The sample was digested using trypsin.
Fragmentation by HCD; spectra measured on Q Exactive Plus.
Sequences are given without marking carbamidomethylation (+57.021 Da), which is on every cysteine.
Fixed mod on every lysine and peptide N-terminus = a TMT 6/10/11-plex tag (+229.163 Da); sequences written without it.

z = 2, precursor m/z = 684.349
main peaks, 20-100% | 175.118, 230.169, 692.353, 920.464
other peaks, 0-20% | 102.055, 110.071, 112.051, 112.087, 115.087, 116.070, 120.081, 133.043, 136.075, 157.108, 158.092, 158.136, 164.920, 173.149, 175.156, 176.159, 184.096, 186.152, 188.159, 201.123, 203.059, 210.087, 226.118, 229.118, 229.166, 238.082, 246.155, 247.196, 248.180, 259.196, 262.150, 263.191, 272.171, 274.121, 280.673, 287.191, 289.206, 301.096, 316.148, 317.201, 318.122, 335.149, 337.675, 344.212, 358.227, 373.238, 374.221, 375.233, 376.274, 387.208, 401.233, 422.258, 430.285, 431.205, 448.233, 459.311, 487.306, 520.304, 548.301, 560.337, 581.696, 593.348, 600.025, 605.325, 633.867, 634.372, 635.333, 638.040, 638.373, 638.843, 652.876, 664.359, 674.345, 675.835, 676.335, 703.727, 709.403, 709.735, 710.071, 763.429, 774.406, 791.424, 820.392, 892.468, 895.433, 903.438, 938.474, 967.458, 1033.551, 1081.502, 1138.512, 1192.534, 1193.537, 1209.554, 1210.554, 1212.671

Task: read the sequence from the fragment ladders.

The neutral mass is 1366.683 Da for the 2+ precursor at m/z 684.349.

Starting from water plus a proton (19.018), the y series reads from the C-terminus:
y1 175.118: +156.100 = R
y2 335.149: +160.031 = C(+57.02)
y3 448.233: +113.084 = L/I
y ion 820.392: +372.159 = tentatively W + W
y ion 967.458: +147.066 = F
y ion 1081.502: +114.044 = N
From the last y ion to the intact peptide (MH+): 286.19 = G with the terminal +229.16

From the N-terminus, the b series, with one proton (1.007) as its origin:
b1 287.191: +286.184 = G with the terminal +229.16
b2 401.233: +114.042 = N
b3 548.301: +147.068 = F
b4 605.325: +57.024 = G
b5 692.353: +87.028 = S
b6 791.424: +99.071 = V
b7 920.464: +129.040 = E
b8 1033.551: +113.087 = L/I
Mass difference, last b ion to MH+ minus H2O: 316.13 = a gap (could be C(+57.02) + R, in either order)

The peptide assignment is GNFGSVELCR, for which the calculated mass is 1366.687 Da. The mass differences alone cannot distinguish L from I.

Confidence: 0.99
Ion assignments: 230.17 is whole tag, 175.12 is y1, 692.35 is b5, 920.46 is b7, 318.12 is y2-NH3, 158.09 is y1-NH3, 791.42 is b6, 448.23 is y3, 401.23 is b2, 133.04 is imm. C(cam), 287.19 is b1, 120.08 is imm. F, 605.33 is b4, 112.09 is imm. R-NH3, 763.43 is a6, 820.39 is y7, 431.21 is y3-NH3, 676.34 is precursor-NH3^2+i, 674.35 is b5-H2O, 520.30 is a3, 259.20 is a1, 1033.55 is b8, 373.24 is a2, 664.36 is a5, 335.15 is y2, 675.84 is precursor-NH3^2, 102.06 is imm. E, 548.30 is b3, 892.47 is a7, 1081.50 is y9, 967.46 is y8, 316.15 is int SVE, 157.11 is y1-H2O, 903.44 is b7-NH3